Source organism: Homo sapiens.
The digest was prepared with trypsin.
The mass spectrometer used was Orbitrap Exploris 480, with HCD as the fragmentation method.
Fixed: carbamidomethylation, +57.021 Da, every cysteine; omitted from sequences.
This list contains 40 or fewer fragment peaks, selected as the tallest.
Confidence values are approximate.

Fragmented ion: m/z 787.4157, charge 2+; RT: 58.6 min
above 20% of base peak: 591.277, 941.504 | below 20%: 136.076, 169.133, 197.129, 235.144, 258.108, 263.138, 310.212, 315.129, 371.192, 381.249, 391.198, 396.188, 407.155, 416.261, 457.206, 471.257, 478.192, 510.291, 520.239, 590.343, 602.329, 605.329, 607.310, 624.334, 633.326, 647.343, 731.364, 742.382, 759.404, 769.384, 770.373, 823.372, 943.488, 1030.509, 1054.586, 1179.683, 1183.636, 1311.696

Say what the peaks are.
  416.261 y4
  602.329 y6
  731.364 y7
  941.504 y9
  471.257 y9²⁺
  1054.586 y10
  1183.636 y11
  1311.696 y12
  263.138 b2
  391.198 b3
  520.239 b4
  633.326 b5
  647.343 y12-H2O²⁺
  235.144 a2
  605.329 a5
  258.108 QE internal
  315.129 ADGA internal
  371.192 QEL internal
  136.076 imm(Y)

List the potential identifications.
YVQELPLEADGALR (high)

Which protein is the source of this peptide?
von Willebrand factor A domain-containing protein 5A (VWA5A, O00534), residues 129 to 142.